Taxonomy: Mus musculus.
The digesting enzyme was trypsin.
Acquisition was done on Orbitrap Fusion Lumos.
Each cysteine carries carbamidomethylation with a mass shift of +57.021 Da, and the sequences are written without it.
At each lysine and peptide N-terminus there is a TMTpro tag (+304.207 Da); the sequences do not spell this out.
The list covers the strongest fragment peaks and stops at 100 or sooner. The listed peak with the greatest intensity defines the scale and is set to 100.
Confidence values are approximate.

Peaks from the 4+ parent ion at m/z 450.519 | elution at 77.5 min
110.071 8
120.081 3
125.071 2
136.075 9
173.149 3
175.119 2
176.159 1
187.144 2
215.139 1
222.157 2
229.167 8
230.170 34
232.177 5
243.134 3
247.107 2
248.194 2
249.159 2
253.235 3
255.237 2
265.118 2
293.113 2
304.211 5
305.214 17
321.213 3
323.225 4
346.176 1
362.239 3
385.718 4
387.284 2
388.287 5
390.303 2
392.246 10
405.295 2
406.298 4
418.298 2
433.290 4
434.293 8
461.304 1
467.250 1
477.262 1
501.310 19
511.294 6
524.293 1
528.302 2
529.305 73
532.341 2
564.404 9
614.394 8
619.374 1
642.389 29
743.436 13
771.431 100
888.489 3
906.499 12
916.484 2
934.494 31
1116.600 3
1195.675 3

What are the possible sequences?
SHLEYLSTLK
Match confidence: secure
Also possible: n/a

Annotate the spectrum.
- y2, 564.404
- y5++, 433.290
- b1, 392.246
- b2, 529.305
- b3, 642.389
- b4, 771.431
- b5, 934.494
- b6++, 524.293
- y1-NH3, 434.293
- b2-H2O, 511.294
- b5-H2O, 916.484
- b7-H2O, 1116.600
- a2, 501.310
- a3, 614.394
- a4, 743.436
- a5, 906.499
- internal-TL-CO, 187.144
- internal-TL, 215.139
- internal-LE, 243.134
- internal-EY-CO, 265.118
- internal-EY, 293.113
- immonium H, 110.071
- immonium Y, 136.075
- tag ion, 305.214

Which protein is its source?
Amino acid transporter heavy chain SLC3A2 (Slc3a2, P10852), residues 139 to 148.